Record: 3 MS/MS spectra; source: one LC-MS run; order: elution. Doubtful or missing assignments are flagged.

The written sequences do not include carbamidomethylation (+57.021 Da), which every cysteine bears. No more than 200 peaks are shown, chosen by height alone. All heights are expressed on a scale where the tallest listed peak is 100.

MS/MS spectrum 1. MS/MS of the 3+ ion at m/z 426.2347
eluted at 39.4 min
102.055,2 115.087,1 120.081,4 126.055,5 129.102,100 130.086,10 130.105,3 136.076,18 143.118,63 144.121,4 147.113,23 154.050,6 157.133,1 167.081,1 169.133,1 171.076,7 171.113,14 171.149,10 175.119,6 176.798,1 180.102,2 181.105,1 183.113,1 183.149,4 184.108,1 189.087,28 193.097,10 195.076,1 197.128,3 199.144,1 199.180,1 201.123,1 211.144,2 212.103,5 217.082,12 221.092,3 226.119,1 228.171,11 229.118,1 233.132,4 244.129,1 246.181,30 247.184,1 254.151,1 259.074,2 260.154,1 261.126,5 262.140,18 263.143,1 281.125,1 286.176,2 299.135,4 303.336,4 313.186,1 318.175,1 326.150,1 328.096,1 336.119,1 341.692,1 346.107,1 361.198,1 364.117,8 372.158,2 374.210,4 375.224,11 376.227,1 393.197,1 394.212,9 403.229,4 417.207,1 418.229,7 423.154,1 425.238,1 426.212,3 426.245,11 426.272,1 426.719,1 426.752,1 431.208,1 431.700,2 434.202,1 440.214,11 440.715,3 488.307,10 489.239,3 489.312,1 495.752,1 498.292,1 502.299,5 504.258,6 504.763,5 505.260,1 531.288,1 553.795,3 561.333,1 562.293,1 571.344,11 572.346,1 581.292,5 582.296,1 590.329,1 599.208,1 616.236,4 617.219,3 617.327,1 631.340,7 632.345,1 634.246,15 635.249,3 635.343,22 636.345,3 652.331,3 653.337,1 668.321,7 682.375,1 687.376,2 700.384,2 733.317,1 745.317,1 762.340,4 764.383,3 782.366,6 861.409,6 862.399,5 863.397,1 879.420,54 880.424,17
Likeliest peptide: unknown

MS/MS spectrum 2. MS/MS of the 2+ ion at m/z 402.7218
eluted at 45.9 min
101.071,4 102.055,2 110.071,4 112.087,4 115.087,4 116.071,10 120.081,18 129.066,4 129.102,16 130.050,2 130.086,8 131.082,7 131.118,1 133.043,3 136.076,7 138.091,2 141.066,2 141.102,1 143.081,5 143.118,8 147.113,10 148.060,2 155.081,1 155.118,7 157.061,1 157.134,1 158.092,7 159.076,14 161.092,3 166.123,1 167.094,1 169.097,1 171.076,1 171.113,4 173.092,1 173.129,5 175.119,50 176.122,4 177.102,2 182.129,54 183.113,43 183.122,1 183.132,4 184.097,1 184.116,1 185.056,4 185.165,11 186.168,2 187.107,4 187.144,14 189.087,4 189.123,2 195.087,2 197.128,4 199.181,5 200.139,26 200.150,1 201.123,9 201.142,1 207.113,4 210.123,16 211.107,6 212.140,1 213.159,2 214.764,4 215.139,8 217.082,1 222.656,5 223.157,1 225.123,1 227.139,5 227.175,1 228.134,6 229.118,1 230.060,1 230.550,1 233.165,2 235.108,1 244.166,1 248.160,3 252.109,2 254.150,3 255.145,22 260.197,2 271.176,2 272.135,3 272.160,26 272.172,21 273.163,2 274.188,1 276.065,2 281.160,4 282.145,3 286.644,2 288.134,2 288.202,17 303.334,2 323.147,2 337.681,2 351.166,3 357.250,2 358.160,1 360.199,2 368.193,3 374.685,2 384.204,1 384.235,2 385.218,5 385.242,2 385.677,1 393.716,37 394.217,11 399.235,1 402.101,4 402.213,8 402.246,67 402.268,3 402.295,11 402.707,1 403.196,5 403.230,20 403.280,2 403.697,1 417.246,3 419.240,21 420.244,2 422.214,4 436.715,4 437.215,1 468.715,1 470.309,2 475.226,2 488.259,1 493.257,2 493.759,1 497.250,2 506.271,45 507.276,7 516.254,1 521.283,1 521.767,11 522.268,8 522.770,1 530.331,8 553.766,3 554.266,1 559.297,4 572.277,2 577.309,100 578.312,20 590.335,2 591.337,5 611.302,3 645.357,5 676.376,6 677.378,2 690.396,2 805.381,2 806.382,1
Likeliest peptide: QVASFPR - probable, 95%
Peak annotations: a1 = 101.071, imm. R-NH3 = 112.087, imm. F = 120.081, int(AS-CO) = 131.082, int(AS-H2O) = 141.066, int(VA-CO) = 143.118, y1-NH3 = 158.092, int(AS) = 159.076, int(VA) = 171.113, y1 = 175.119, y1 13C = 176.122, a2 = 200.139, a2 13C = 201.142, int(SF-CO) = 207.113, b2-H2O = 210.123, b2-NH3 = 211.107, b2 = 228.134, int(SF) = 235.108, y2-NH3 = 255.145, a3 = 271.176, y2 = 272.172, b3-H2O = 281.160, b3-NH3 = 282.145, b4-H2O = 368.193, precursor-H2O^2 = 393.716, precursor-H2O^2 13C = 394.217, int(ASFP) = 403.196, y3 = 419.240, y3 13C = 420.244, y4-H2O = 488.259, y4 = 506.271, y4 13C = 507.276, y5-H2O = 559.297, y5 = 577.309, y5 13C = 578.312, y6 = 676.376, y6 13C = 677.378

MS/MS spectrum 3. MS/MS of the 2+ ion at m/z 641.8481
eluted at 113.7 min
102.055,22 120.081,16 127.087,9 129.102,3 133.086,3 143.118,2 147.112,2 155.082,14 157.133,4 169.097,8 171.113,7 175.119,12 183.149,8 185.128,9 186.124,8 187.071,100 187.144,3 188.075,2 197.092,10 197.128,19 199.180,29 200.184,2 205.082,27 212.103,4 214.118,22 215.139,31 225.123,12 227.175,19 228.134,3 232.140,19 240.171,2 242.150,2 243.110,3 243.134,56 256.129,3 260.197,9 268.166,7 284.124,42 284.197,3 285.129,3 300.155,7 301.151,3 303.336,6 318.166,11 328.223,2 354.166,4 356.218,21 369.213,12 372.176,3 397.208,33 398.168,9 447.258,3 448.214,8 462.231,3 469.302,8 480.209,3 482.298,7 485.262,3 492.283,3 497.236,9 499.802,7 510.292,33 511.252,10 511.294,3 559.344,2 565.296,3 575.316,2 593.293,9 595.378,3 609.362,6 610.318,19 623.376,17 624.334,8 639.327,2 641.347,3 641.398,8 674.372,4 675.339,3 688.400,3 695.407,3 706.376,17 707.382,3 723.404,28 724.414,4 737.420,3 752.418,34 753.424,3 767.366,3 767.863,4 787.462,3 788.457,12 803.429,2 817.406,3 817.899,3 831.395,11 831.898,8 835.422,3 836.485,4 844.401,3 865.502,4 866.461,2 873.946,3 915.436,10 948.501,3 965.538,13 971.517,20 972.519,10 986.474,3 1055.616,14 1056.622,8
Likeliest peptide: VNPGEILIEIEG - probable, 95%
Peak annotations: imm. E = 102.055, a2 = 186.124, y2-H2O = 187.071, y2-H2O 13C = 188.075, b2-NH3 = 197.092, y2 = 205.082, b2 = 214.118, int(PGE) = 284.124, int(PGE) 13C = 285.129, y3-H2O = 300.155, y3 = 318.166, int(EIE-H2O) = 354.166, int(EIL) = 356.218, int(EIE) = 372.176, int(PGEI) = 397.208, int(NPGE) = 398.168, int(EILI) = 469.302, b5-NH3 = 480.209, int(IEIE) = 485.262, b5 = 497.236, int(PGEIL) = 510.292, int(PGEIL) 13C = 511.294, b6-NH3 = 593.293, b6 = 610.318, int(PGEILI) = 623.376, a7 = 695.407, b7-NH3 = 706.376, b7-NH3 13C = 707.382, b7 = 723.404, b8 = 836.485, b9-NH3 = 948.501, b9 = 965.538

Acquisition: The sample was digested using trypsin. Analysis was carried out on Q Exactive HF.